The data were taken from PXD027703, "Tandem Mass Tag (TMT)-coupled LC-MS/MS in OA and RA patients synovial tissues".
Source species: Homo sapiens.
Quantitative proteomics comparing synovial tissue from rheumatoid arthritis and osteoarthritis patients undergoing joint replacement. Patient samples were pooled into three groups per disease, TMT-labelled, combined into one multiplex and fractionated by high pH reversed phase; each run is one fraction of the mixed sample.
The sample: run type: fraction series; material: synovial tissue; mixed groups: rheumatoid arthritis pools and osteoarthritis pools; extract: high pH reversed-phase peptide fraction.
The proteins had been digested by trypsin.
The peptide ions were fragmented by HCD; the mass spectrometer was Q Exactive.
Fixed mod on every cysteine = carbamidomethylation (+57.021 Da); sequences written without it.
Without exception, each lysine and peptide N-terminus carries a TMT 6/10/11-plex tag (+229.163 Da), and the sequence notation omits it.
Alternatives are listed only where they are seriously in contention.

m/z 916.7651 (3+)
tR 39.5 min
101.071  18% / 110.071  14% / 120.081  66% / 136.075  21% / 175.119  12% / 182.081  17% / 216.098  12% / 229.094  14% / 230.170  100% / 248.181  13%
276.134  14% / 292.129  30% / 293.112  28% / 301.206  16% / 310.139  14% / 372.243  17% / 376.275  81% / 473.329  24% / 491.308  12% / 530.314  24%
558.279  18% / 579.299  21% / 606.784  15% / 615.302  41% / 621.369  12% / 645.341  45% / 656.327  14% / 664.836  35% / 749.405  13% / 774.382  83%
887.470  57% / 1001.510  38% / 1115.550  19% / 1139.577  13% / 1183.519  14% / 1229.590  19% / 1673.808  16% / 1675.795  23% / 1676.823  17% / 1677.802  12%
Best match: NSVDELNNNVEAVSQTSSSSFQY (90%)
Elemental formula: C112[13C]4H179N30[15N]O46; Calculated monoisotopic mass: 2747.2725 Da; Precursor error: +0.4 ppm; Explained intensity: 58%; Observed mass: 2747.273 Da; Cleavage: one end was not made by the enzyme; Residues whose order the peaks leave open: N1-V3, V10-F21
Ion assignments:
| m/z | ion |
|---|---|
| 101.07 | imm Q |
| 120.08 | imm F |
| 136.08 | imm Y |
| 182.08 | y1 |
| 216.10 | SQ internal |
| 229.09 | NN internal |
| 230.17 | intact tag |
| 276.13 | FQ internal |
| 292.13 | y2-H2O |
| 293.11 | y2-NH3 |
| 310.14 | y2 |
| 530.31 | b3 |
| 645.34 | b4 |
| 774.38 | b5 |
| 887.47 | b6 |
| 1001.51 | b7 |
| 1115.55 | b8 |
| 1229.59 | b9 |